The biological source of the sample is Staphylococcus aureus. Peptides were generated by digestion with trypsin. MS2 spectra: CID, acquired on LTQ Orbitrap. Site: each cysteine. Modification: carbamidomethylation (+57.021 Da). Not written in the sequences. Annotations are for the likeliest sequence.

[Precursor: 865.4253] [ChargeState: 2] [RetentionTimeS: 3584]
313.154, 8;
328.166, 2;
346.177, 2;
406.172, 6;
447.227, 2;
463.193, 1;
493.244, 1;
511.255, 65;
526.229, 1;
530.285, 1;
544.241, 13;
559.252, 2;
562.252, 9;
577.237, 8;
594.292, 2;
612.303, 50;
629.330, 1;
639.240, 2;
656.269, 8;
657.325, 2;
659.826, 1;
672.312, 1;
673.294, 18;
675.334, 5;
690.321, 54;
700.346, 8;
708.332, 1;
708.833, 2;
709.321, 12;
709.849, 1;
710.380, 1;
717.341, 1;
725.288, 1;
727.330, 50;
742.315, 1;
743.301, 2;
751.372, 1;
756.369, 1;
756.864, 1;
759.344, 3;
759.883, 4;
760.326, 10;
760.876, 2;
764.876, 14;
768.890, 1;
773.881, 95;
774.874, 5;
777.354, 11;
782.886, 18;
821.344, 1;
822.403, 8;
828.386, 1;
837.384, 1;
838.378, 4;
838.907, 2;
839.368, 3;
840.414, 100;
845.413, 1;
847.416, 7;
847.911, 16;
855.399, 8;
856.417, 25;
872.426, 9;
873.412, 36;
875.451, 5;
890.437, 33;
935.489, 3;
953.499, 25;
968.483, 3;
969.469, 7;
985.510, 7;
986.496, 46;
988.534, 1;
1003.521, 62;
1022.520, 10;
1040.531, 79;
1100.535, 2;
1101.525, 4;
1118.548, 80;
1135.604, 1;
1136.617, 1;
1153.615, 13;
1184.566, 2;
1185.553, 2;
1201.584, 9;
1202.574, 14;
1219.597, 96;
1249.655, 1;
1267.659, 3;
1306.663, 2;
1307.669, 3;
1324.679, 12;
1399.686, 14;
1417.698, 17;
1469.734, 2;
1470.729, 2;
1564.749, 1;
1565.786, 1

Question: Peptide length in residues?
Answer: Residue count: 15.

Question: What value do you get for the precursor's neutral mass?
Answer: First m/z − 1.00728, then × 2: 1728.836 Da.

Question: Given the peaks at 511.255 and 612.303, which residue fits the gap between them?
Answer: They sit 101.048 apart, and that matches threonine (T) (residue mass 101.048).

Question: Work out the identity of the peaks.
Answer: y2+ (313.154), int PTF-H2O (328.166), int PTF (346.177), b3+ (406.172), int TPTF (447.227), b4+ (463.193), y4-H2O+ (493.244), y4+ (511.255), b5+ (577.237), y5-H2O+ (594.292), y5+ (612.303), b6-H2O+ (672.312), b6-NH3+ (673.294), b6+ (690.321), y6-H2O+ (709.321), y6+ (727.330), b7-H2O+ (759.344), b7-NH3+ (760.326), b7+ (777.354), y7-H2O+ (822.403), y7+ (840.414), precursor-H2O++ (856.417), b8-H2O+ (872.426), b8-NH3+ (873.412), b8+ (890.437), y8-H2O+ (935.489), y8+ (953.499), b9-H2O+ (985.510), b9-NH3+ (986.496), b9+ (1003.521), y9-H2O+ (1022.520), y9+ (1040.531), b10-H2O+ (1100.535), b10-NH3+ (1101.525), b10+ (1118.548), y10-H2O+ (1135.604), y10+ (1153.615), b11-H2O+ (1201.584), b11-NH3+ (1202.574), b11+ (1219.597), y11-H2O+ (1249.655), y11+ (1267.659), y12-H2O+ (1306.663), y12+ (1324.679), b13-H2O+ (1399.686), b13+ (1417.698), y13-H2O+ (1469.734), y13-NH3+ (1470.729)

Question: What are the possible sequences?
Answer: NQYGNLSLLDTPTFF (confidence 99%)

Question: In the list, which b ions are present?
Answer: b3, b4, b5, b6, b7, b8, b9, b10, b11 and b13.

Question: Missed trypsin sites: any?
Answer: No, none.